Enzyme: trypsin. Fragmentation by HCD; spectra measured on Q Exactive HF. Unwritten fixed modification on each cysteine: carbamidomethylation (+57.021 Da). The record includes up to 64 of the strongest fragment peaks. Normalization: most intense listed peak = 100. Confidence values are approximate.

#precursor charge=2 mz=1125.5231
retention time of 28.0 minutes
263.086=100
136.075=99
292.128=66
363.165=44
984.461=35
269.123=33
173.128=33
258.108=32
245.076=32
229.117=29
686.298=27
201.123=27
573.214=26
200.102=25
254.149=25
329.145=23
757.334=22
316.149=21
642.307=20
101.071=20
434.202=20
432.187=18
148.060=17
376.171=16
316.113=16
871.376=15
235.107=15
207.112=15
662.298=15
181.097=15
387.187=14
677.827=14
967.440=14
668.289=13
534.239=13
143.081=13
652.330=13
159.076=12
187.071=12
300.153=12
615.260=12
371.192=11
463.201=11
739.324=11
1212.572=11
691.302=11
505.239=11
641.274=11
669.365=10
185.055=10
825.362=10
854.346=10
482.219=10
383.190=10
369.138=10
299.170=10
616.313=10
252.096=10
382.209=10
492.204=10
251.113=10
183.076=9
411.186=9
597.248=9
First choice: AADEGELANLLDAAAYQASIDE
Confidence in the match: 99%
PTMs: none; Elemental formula: C95H148N24O39; Calculated mass: 2249.0336 Da; Precursor error: -0.8 ppm; Cleavages seen: 16 of 21; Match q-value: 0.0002; Neutral mass: 2249.032 Da; Order not shown by the fragments: E4-E6, L11-D12
Fragment ions:
101.071 → immonium Q
136.075 → immonium Y
143.081 → b2
148.060 → y1
159.076 → int AS
173.128 → int SI-CO
187.071 → int AD
200.102 → int QA
201.123 → int SI
207.112 → int AY-CO
229.117 → int LD
235.107 → int AY
245.076 → y2-H2O
258.108 → b3
263.086 → y2
292.128 → int YQ
299.170 → int LAN
300.153 → int GEL
316.113 → int ADE
316.149 → int SID
329.145 → int DAAA
363.165 → int AYQ
369.138 → b4-H2O
371.192 → int GELA
376.171 → y3
387.187 → int ASID
434.202 → int AAYQ
463.201 → y4
534.239 → y5
573.214 → b6
662.298 → y6
668.289 → b7-H2O
686.298 → b7
739.324 → b8-H2O
757.334 → b8
825.362 → y7
854.346 → b9-NH3
871.376 → b9
967.440 → y9
984.461 → b10
1212.572 → b12